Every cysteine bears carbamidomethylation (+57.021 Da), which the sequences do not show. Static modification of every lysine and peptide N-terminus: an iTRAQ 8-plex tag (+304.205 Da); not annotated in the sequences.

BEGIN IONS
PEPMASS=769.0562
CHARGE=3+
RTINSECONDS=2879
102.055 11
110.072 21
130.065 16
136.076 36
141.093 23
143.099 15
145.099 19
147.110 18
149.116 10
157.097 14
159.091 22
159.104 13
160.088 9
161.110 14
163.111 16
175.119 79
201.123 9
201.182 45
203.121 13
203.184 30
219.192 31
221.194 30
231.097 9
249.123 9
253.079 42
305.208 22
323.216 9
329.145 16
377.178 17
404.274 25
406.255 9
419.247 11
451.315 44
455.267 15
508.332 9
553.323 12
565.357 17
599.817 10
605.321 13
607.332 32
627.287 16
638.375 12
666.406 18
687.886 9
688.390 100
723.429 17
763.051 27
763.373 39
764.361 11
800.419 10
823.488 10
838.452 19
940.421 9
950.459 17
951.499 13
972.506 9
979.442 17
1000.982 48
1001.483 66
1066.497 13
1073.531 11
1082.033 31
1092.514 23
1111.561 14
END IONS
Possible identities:
1. TFIFREDLSEGLSESDR (99%)
Error: -3.2 ppm | Bonds covered: 9 of 16 | Protein: Putative lysosome membrane protein 2-like (C7M84_020430, A0A423SC15) | Position in protein: 115-131 | Residues the ladder does not order: F4-D7, S9-E10, L12-E14, S15-D16
Identified fragments: {"175.119": "y1", "377.178": "y3", "763.373": "y7", "979.442": "y9", "1092.514": "y10", "950.459": "y16++", "406.255": "b1", "553.323": "b2", "666.406": "b3", "607.332": "b7++", "800.419": "b11++", "763.051": "prec-H2O+++", "102.055": "imm. E"}

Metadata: This one is from Penaeus vannamei. Protein digestion was performed with trypsin. Acquisition instrument: Q Exactive HF.